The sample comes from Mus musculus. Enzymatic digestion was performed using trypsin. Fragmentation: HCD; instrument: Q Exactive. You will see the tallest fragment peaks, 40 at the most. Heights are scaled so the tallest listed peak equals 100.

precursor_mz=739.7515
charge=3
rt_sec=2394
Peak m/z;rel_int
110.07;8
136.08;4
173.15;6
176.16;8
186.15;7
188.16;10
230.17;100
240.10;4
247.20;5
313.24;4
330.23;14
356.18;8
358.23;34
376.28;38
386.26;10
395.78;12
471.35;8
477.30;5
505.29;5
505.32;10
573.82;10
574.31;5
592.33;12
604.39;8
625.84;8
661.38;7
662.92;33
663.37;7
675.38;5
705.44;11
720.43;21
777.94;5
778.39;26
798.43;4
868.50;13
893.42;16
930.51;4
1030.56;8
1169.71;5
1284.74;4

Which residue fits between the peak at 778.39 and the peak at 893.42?
The match is aspartate (D): gap 115.03, residue mass 115.03.

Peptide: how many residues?
Its length is 13 residues.

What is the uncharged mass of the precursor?
2216.233 Da, where the mass equals 3 times (m/z − 1.00728).

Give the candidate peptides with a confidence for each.
[+229.1629]-QFSAN[+0.9840]DK[+229.1629]VYTVEK[+229.1629], very high, 99%

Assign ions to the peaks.
136.08 (Imm-Y), 230.17 (whole tag), 330.23 (a1), 358.23 (b1), 376.28 (y1), 477.30 (a2), 505.29 (b2), 505.32 (y2), 592.33 (b3), 604.39 (y3), 625.84 (b7²⁺), 662.92 (y7²⁺), 663.37 (b4), 675.38 (b8²⁺), 705.44 (y4), 720.43 (y8²⁺), 777.94 (y9²⁺), 778.39 (b5), 798.43 (b10-H2O²⁺), 868.50 (y5), 893.42 (b6), 930.51 (y12²⁺)

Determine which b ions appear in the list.
b1, b2, b3, b4, b5, b6, b7 and b8.

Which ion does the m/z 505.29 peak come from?
That's b2 at m/z 505.29, in other words the first 2 residues (QF), charge 1+.

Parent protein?
Phosphoglucomutase-1 (Pgm1, Q9D0F9), residues 458 to 470.